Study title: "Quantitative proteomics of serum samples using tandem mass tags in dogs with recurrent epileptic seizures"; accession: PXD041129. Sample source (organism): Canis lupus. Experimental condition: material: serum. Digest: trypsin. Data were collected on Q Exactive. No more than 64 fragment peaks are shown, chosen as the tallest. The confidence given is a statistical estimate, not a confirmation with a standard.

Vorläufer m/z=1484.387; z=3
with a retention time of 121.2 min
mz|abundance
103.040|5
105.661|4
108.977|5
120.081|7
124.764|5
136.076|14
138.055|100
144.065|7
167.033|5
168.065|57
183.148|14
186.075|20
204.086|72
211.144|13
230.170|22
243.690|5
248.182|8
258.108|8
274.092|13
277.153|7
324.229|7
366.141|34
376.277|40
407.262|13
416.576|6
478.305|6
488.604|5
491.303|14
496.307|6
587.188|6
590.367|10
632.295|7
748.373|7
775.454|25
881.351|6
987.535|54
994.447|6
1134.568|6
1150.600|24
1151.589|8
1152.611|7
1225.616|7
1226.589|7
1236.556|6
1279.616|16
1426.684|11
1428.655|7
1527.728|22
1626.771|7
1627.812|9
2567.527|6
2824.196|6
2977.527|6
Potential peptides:
- IYEDSDSALQLQDFYQEVANPLLTAVTFEYPDNAVDK[TMT6plex]: 0.90
Modifications: a TMT 6/10/11-plex tag on K37 | Calculated mass: 4450.1583 Da | Explained intensity: 36% | Bonds covered: 12 of 36 | From protein: Inter-alpha-trypsin inhibitor heavy chain 4 (ITIH4, A0A8C0M760) | Organism: Canis lupus | Neutral mass: 4450.139 Da
Ion assignments: y_1 +K[TMT6plex] (376.28); y_2 +D (491.30); y_3 +V (590.37); y_5 +NA (775.45); y_7 +PD (987.54); y_8 +Y (1150.60); y_9 +E (1279.62); y_10 +F (1426.68); y_11 +T (1527.73); b_2 +IY (277.15); b_8 (881.35); b_9 +L (994.45); internal-PLL (324.23); immonium F (120.08); immonium Y (136.08); whole tag (230.17)